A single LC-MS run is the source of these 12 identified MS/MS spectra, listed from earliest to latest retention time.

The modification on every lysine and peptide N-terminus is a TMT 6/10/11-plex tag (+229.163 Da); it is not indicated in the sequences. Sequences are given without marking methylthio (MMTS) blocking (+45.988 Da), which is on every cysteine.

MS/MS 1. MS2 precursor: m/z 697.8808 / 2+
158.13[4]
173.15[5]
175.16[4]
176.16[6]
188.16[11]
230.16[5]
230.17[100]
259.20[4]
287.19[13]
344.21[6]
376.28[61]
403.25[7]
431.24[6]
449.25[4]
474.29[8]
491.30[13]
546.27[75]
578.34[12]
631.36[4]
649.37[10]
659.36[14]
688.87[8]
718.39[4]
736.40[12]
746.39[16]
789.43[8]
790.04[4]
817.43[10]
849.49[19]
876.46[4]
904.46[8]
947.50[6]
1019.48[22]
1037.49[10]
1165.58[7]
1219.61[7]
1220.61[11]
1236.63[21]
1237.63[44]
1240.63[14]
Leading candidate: GGSDLSASDK (99%)
Marked peaks:
| m/z | ion |
|---|---|
| 230.17 | intact tag |
| 259.20 | a1+ |
| 287.19 | b1+ |
| 344.21 | b2+ |
| 376.28 | y1+ |
| 403.25 | a3+ |
| 431.24 | b3+ |
| 491.30 | y2+ |
| 546.27 | b4+ |
| 578.34 | y3+ |
| 631.36 | y4-H2O+ |
| 649.37 | y4+ |
| 659.36 | b5+ |
| 688.87 | parent-H2O++ |
| 718.39 | y5-H2O+ |
| 736.40 | y5+ |
| 746.39 | b6+ |
| 789.43 | a7+ |
| 817.43 | b7+ |
| 849.49 | y6+ |
| 876.46 | a8+ |
| 904.46 | b8+ |
| 947.50 | y7-NH3+ |
| 1019.48 | b9+ |

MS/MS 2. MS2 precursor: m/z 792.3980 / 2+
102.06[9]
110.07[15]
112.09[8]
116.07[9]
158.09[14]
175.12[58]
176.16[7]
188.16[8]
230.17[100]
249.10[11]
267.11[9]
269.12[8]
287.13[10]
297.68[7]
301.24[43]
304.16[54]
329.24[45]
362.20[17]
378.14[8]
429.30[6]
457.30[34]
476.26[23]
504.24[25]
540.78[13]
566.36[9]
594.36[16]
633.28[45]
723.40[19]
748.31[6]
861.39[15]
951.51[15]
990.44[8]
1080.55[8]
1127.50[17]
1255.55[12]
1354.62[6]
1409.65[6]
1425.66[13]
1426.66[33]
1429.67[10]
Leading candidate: VQHELDEAEER (99%)
Marked peaks:
| m/z | ion |
|---|---|
| 102.06 | imm(E) |
| 110.07 | imm(H) |
| 112.09 | imm(R-NH3) |
| 158.09 | y1-NH3+ |
| 175.12 | y1+ |
| 230.17 | intact tag |
| 249.10 | internal-HE-H2O |
| 267.11 | internal-HE |
| 287.13 | y2-NH3+ |
| 301.24 | a1+ |
| 304.16 | y2+ |
| 329.24 | b1+ |
| 429.30 | a2+ |
| 457.30 | b2+ |
| 476.26 | b6++ |
| 504.24 | y4+ |
| 540.78 | b7++ |
| 566.36 | a3+ |
| 594.36 | b3+ |
| 633.28 | y5+ |
| 723.40 | b4+ |
| 748.31 | y6+ |
| 861.39 | y7+ |
| 951.51 | b6+ |
| 990.44 | y8+ |
| 1080.55 | b7+ |
| 1127.50 | y9+ |
| 1255.55 | y10+ |

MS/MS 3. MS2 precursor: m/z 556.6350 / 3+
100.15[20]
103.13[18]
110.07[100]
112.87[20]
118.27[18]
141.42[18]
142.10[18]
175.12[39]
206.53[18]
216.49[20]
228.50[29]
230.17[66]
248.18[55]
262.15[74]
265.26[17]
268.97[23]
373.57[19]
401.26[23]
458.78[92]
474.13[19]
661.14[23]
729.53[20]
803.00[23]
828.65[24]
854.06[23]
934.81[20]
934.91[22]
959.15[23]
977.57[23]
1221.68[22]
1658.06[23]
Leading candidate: KVDDIICDSR (90%)
Marked peaks:
| m/z | ion |
|---|---|
| 175.12 | y1+ |
| 230.17 | intact tag |
| 262.15 | y2+ |
| 401.26 | b3++ |
| 458.78 | b4++ |

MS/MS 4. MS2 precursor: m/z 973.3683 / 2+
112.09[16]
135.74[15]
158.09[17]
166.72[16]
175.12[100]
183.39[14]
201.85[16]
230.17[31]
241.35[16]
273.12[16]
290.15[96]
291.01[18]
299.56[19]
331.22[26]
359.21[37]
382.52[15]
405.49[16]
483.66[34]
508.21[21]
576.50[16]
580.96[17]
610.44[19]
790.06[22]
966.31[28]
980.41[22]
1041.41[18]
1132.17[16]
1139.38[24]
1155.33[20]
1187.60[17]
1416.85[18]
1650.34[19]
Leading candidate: ECCHGDLLECADDR (90%)
Marked peaks:
| m/z | ion |
|---|---|
| 112.09 | imm(R-NH3) |
| 158.09 | y1-NH3+ |
| 175.12 | y1+ |
| 230.17 | intact tag |
| 273.12 | y2-NH3+ |
| 290.15 | y2+ |
| 331.22 | a1+ |
| 359.21 | b1+ |
| 508.21 | b2+ |
| 966.31 | b6+ |
| 980.41 | y8+ |

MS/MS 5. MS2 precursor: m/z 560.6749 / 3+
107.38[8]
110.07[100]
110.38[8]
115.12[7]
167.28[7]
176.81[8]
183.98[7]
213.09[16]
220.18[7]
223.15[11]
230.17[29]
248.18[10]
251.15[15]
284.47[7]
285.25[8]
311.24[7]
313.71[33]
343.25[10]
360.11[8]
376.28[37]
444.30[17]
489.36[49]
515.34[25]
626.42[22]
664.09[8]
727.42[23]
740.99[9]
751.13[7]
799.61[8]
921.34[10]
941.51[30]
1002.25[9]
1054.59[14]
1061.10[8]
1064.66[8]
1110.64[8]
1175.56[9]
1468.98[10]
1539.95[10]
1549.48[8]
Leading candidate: LTAPDVDLHLK (99%)
Marked peaks:
| m/z | ion |
|---|---|
| 110.07 | imm(H) |
| 213.09 | internal-PD |
| 223.15 | internal-LH-CO |
| 230.17 | intact tag |
| 251.15 | internal-LH |
| 313.71 | y3++ |
| 343.25 | b1+ |
| 376.28 | y1+ |
| 444.30 | b2+ |
| 489.36 | y2+ |
| 515.34 | b3+ |
| 626.42 | y3+ |
| 727.42 | b5+ |
| 941.51 | b7+ |
| 1054.59 | b8+ |

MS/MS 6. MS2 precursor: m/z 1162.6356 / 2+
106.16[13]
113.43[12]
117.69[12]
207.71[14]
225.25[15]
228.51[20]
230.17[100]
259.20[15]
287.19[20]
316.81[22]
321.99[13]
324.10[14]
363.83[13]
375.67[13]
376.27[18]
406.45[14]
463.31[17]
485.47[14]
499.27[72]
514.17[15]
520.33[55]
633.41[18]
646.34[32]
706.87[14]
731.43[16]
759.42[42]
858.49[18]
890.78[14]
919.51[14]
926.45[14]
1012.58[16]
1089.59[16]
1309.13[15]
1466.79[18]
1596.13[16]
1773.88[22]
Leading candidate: GPDFLVTEVENGGFLGSK (99%)
Marked peaks:
| m/z | ion |
|---|---|
| 230.17 | intact tag |
| 259.20 | a1+ |
| 287.19 | b1+ |
| 376.27 | y1+ |
| 463.31 | y2+ |
| 499.27 | b3+ |
| 520.33 | y3+ |
| 633.41 | y4+ |
| 646.34 | b4+ |
| 731.43 | a5+ |
| 759.42 | b5+ |
| 858.49 | b6+ |
| 1466.79 | y12+ |

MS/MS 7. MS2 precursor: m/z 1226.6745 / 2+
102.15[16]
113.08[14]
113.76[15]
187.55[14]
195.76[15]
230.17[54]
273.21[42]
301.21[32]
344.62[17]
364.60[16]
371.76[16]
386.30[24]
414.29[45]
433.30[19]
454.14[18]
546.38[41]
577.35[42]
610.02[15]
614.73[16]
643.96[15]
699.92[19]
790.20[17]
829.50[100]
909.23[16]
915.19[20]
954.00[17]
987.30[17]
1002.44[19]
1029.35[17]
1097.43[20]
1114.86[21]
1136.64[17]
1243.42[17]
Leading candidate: ALYLSDNDFEILPADIGK (90%)
Marked peaks:
| m/z | ion |
|---|---|
| 230.17 | intact tag |
| 273.21 | a1+ |
| 301.21 | b1+ |
| 386.30 | a2+ |
| 414.29 | b2+ |
| 433.30 | y2+ |
| 546.38 | y3+ |
| 577.35 | b3+ |
| 829.50 | y6+ |

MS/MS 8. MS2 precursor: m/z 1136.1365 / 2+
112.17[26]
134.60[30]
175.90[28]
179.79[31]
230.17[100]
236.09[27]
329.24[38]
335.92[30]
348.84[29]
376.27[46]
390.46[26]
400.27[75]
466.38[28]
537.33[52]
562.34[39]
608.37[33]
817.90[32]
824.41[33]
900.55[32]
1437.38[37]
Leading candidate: VAHALSEGLGVIACIGEK (90%)
Marked peaks:
| m/z | ion |
|---|---|
| 230.17 | intact tag |
| 329.24 | b1+ |
| 376.27 | y1+ |
| 400.27 | b2+ |
| 537.33 | b3+ |
| 562.34 | y3+ |
| 608.37 | b4+ |
| 824.41 | y5+ |

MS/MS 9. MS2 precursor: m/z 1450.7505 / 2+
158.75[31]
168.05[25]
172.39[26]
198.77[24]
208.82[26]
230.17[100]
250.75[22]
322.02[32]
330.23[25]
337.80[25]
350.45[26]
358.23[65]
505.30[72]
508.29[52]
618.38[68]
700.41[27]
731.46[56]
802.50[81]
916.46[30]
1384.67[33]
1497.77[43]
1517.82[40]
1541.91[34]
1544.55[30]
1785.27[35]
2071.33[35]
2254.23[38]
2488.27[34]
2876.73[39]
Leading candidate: QFLLAAEATDDIPFGLTASSDVFSR (90%)
Marked peaks:
| m/z | ion |
|---|---|
| 230.17 | intact tag |
| 330.23 | a1+ |
| 358.23 | b1+ |
| 505.30 | b2+ |
| 508.29 | y4+ |
| 618.38 | b3+ |
| 731.46 | b4+ |
| 802.50 | b5+ |

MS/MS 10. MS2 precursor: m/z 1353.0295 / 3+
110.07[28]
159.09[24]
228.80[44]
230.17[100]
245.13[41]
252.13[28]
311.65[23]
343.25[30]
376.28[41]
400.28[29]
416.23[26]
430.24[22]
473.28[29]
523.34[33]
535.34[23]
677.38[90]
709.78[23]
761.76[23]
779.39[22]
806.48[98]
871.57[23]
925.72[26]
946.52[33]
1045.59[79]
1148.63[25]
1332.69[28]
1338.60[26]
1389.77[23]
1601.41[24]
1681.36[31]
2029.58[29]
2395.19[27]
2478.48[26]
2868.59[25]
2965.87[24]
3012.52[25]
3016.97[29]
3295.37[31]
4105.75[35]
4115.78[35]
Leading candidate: IGYNPATVPFVPISGWHGDNMLEPSPNMPWFK (90%)
Marked peaks:
| m/z | ion |
|---|---|
| 110.07 | imm(H) |
| 159.09 | imm(W) |
| 230.17 | intact tag |
| 245.13 | internal-PF |
| 343.25 | b1+ |
| 376.28 | y1+ |
| 400.28 | b2+ |
| 523.34 | y2+ |
| 535.34 | a3+ |
| 677.38 | b4+ |
| 779.39 | y11-NH3++ |
| 806.48 | y4+ |
| 946.52 | b7+ |
| 1045.59 | b8+ |
| 1148.63 | y7+ |
| 1332.69 | y9+ |

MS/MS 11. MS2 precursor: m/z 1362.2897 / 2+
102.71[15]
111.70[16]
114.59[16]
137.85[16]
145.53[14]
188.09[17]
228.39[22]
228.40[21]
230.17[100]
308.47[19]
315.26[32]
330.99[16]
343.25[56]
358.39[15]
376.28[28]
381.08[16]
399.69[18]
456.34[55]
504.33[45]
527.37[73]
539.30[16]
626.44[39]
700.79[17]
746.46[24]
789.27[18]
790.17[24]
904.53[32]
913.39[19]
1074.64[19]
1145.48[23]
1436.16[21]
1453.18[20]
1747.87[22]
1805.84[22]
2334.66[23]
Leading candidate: IIAVYDLGGGTFDISILEIQK (90%)
Marked peaks:
| m/z | ion |
|---|---|
| 230.17 | intact tag |
| 315.26 | a1+ |
| 343.25 | b1+ |
| 376.28 | y1+ |
| 456.34 | b2+ |
| 504.33 | y2+ |
| 527.37 | b3+ |
| 626.44 | b4+ |
| 746.46 | y4+ |
| 904.53 | b6+ |
| 1074.64 | b8+ |

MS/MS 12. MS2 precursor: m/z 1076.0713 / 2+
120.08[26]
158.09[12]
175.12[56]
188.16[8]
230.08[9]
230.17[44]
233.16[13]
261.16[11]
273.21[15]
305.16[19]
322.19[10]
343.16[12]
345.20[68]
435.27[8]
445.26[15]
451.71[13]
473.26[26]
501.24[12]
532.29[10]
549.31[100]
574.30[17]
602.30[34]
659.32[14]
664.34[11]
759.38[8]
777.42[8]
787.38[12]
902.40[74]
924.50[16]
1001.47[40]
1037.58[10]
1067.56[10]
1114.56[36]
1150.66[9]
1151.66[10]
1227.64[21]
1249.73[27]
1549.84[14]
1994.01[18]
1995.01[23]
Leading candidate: DQEGQDVLLFIDNIFR (99%)
Marked peaks:
| m/z | ion |
|---|---|
| 120.08 | imm(F) |
| 158.09 | y1-NH3+ |
| 175.12 | y1+ |
| 230.08 | internal-DN |
| 230.17 | intact tag |
| 233.16 | internal-LF-CO |
| 261.16 | internal-LF |
| 305.16 | y2-NH3+ |
| 322.19 | y2+ |
| 343.16 | internal-QDV |
| 345.20 | b1+ |
| 435.27 | y3+ |
| 445.26 | a2+ |
| 473.26 | b2+ |
| 532.29 | y4-NH3+ |
| 549.31 | y4+ |
| 574.30 | a3+ |
| 602.30 | b3+ |
| 659.32 | b4+ |
| 664.34 | y5+ |
| 759.38 | a5+ |
| 777.42 | y6+ |
| 787.38 | b5+ |
| 902.40 | b6+ |
| 924.50 | y7+ |
| 1001.47 | b7+ |
| 1037.58 | y8+ |
| 1067.56 | parent-NH3++ |
| 1114.56 | b8+ |
| 1150.66 | y9+ |
| 1151.66 | y9+ M+1 |
| 1227.64 | b9+ |
| 1249.73 | y10+ |
| 1549.84 | y13+ |

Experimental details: Sample organism: Oryctolagus cuniculus. Proteins were cut into peptides with trypsin. Instrument and fragmentation method: Q Exactive, HCD.